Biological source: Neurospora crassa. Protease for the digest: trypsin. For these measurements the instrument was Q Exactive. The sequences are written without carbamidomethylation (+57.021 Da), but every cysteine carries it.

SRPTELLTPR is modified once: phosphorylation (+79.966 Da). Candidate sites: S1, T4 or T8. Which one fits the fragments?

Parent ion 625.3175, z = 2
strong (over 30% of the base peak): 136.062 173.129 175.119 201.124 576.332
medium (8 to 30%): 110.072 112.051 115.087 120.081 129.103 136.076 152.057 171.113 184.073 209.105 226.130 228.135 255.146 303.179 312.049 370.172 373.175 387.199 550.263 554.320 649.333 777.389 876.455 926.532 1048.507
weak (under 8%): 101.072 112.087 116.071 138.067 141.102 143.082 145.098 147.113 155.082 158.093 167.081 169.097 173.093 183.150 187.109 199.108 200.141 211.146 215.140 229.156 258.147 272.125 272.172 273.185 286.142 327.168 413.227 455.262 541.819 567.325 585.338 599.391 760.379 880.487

Site: S1. Peptide: S[Phospho]RPTELLTPR. A fit to y9++ at 541.819 and y8 at 926.532 is obtained with S1 and not with T4. Localization to S1 is in line with y9++ at 541.819, y5 at 599.391 and y8 at 926.532; localization to T8 is not.

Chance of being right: 90%
Fragment assignments: 576.33 parent-H3PO4++, 175.12 y1, 926.53 y8, 554.32 int. PTELL, 226.13 b2-H3PO4, 255.15 y2-NH3, 541.82 y9++, 112.09 imm R-NH3, 272.17 y2, 158.09 y1-NH3, 599.39 y5, 880.49 b8-H3PO4
Another precursor seems to contribute: SLGDVQVYPDR (2+, m/z 624.81): 201.12 b2, 258.15 b3, 373.18 b4, 387.20 y3, 550.26 y4, 649.33 y5, 777.39 y6, 876.46 y7, 1048.51 y9